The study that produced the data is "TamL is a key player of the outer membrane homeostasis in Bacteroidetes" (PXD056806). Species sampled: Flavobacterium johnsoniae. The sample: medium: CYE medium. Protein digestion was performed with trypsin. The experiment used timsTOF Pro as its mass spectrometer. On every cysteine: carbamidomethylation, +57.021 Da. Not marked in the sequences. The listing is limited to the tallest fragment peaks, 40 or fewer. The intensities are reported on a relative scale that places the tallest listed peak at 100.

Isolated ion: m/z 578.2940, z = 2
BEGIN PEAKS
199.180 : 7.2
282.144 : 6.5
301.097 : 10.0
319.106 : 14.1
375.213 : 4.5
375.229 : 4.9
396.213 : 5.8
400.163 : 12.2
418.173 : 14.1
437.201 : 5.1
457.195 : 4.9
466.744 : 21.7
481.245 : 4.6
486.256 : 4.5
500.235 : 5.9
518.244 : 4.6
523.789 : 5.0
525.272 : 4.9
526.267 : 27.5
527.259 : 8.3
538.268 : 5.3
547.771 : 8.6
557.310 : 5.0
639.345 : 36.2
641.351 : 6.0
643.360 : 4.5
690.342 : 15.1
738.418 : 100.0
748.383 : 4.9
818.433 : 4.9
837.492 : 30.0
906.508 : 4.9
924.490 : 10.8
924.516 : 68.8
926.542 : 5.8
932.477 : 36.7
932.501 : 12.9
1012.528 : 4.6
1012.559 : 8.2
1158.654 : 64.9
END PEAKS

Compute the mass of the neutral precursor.
Computed: 1154.573 Da. Method: (m/z − 1.00728) × 2.

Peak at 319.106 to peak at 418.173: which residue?
The observed gap, 99.067, agrees with the residue mass of valine (V), 99.068.

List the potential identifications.
  ACSVVLSTYR (99%)

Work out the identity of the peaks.
301.097 b3-H2O
319.106 b3
400.163 b4-H2O
418.173 b4
526.267 y4
639.345 y5
738.418 y6
837.492 y7
906.508 y8-H2O
924.516 y8

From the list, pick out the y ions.
y4, y5, y6, y7 and y8.

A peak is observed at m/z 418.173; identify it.
The m/z 418.173 peak is b4, meaning the first 4 residues (ACSV), charge 1+.